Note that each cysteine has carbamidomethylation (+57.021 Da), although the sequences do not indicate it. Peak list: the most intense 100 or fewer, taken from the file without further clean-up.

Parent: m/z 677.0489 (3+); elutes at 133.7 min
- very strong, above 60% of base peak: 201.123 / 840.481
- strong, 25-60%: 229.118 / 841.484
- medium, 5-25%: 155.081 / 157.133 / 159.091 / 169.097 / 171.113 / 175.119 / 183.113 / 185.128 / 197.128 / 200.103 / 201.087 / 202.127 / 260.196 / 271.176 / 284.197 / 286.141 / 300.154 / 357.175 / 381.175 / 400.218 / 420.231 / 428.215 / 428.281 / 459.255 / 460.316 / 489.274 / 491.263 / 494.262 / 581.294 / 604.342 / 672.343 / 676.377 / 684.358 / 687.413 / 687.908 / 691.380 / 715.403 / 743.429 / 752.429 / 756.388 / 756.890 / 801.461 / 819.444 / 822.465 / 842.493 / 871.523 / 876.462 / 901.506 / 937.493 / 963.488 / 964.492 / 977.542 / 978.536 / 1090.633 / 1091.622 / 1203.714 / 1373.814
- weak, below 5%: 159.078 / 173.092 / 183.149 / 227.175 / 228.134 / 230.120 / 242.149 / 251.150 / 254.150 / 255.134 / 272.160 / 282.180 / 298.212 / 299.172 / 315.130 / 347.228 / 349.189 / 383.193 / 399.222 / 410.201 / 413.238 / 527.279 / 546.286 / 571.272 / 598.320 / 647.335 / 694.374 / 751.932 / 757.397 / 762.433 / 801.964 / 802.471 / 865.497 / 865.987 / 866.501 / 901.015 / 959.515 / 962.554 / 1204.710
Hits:
#1 DLAGAVEGLIIHPPADISLK [firm]
PTMs: none; Elemental formula: C92H153N23O28; Theoretical neutral mass: 2028.1255 Da; Matched intensity: 68%; Backbone bonds with an ion: 14 of 19; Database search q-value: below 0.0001; Protein match: Adenylate/guanylate cyclase (SPO2977, Q5LP73); Species: Ruegeria pomeroyi; Observed mass: 2028.125 Da; Order not shown by the fragments: D1-L2, G8-L9, P14-D16, L19-K20
Marked peaks: 157.13 -> int LA-CO; 169.10 -> int PA; 171.11 -> int AV; 185.13 -> int LA; 200.10 -> int AGA; 201.12 -> a2; 202.13 -> a2 isotope; 227.18 -> int LI; 228.13 -> int GAV; 229.12 -> b2; 230.12 -> b2 isotope; 242.15 -> int LAG; 251.15 -> int IH; 260.20 -> y2; 272.16 -> a3; 284.20 -> int GLI; 286.14 -> int VEG; 299.17 -> int AGAV; 300.15 -> b3; 347.23 -> y3; 357.18 -> b4; 381.18 -> int PPAD; 399.22 -> int VEGL; 400.22 -> a5; 410.20 -> b5-H2O; 413.24 -> int EGLI; 428.22 -> b5; 460.32 -> y4; 489.27 -> y9^2+; 494.26 -> int PPADI; 527.28 -> b6; 581.29 -> int PPADIS; 687.41 -> y13^2+; 687.91 -> y13^2+ isotope; 743.43 -> y7; 751.93 -> y14^2+; 752.43 -> y14^2+ isotope; 801.46 -> y15^2+; 801.96 -> y15^2+ isotope; 802.47 -> y15^2+ 2nd isotope; 822.47 -> y8-H2O; 840.48 -> y8; 841.48 -> y8 isotope; 842.49 -> y8 2nd isotope; 865.50 -> y17^2+; 876.46 -> b18-H2O^2+; 901.02 -> y18^2+; 977.54 -> y9; 978.54 -> y9 isotope; 1090.63 -> y10; 1203.71 -> y11; 1204.71 -> y11 isotope; 1373.81 -> y13

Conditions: Species in the dataset: Alteromonas macleodii and Ruegeria pomeroyi DSS-3. Sample conditions: strain: DSS-3; material: cells; medium: glucose + acetate. Protein digestion was performed with trypsin. Acquisition instrument: Orbitrap Fusion.